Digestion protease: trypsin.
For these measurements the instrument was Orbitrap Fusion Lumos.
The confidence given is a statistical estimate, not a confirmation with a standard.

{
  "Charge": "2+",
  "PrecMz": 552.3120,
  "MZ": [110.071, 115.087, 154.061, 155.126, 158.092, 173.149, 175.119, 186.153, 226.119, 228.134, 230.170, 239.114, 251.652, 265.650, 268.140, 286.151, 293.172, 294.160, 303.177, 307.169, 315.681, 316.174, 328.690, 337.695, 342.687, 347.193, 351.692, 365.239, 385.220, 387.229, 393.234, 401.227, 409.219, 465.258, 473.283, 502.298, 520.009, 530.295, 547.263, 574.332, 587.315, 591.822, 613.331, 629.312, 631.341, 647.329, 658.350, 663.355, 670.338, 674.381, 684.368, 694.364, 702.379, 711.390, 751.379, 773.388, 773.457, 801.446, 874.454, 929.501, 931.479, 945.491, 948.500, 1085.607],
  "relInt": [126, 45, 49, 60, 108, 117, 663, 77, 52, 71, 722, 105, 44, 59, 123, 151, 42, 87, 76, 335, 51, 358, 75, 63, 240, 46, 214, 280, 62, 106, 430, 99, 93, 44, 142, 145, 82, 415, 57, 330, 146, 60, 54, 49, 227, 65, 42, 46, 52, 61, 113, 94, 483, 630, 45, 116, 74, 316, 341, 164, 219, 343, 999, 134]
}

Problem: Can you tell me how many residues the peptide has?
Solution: 7 amino acid residues.

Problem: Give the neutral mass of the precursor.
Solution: 1102.609 Da [(m/z − 1.00728) × 2].

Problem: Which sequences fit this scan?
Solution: [TMT6plex]-YHTAVQR
Certainty: near certain, 99%

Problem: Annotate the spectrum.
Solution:
- imm. H, 110.07
- y1-17, 158.09
- y1, 175.12
- internal VQ, 228.13
- cleaved tag, 230.17
- internal HT, 239.11
- y2-17, 286.15
- y2, 303.18
- b4-18^2, 342.69
- y6-18^2, 347.19
- b4^2, 351.69
- a1, 365.24
- y3-17, 385.22
- b1, 393.23
- b5^2, 401.23
- internal HTAV, 409.22
- b6^2, 465.26
- y4, 473.28
- a2, 502.30
- b2, 530.30
- y5, 574.33
- b3-18, 613.33
- b3, 631.34
- a4, 674.38
- b4-18, 684.37
- y6-17, 694.36
- b4, 702.38
- y6, 711.39
- a5, 773.46
- b5, 801.45
- b6, 929.50

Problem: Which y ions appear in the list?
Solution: y1, y2, y4, y5 and y6.

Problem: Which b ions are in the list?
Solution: b1, b2, b3, b4, b5 and b6.